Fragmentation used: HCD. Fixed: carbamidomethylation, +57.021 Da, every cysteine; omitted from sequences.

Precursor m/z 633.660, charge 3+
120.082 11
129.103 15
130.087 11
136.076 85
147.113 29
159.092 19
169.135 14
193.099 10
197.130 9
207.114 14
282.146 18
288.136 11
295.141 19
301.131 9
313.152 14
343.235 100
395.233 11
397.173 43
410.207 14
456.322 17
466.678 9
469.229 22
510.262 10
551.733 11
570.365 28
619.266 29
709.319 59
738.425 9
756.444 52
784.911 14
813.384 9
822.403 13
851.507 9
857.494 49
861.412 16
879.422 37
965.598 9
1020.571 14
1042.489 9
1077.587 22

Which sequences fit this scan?
PSQPPSDLGYTWNIPVK, strong, 90%

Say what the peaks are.
129.10	y1-H2O+
130.09	y1-NH3+
136.08	imm(Y)
147.11	y1+
159.09	imm(W)
169.14	int(PV-CO)
197.13	int(PV)
282.15	int(PPS)
288.14	int(TW)
295.14	b3-H2O+
301.13	int(WN)
313.15	b3+
343.24	y3+
397.17	int(PPSD)
410.21	b4+
456.32	y4+
510.26	int(PPSDL)
570.37	y5+
709.32	b7+
756.44	y6+
784.91	y14-H2O++
822.40	b8+
857.49	y7+
861.41	b9-H2O+
879.42	b9+
1042.49	b10+
1077.59	y9+

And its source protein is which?
Glutamyl aminopeptidase (ENPEP, Q07075), residues 568 to 584.

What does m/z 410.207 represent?
The peak at m/z 410.207 comes from b4+, that is, the first 4 residues (PSQP), charge 1+.

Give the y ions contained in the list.
y1, y3, y4, y5, y6, y7 and y9.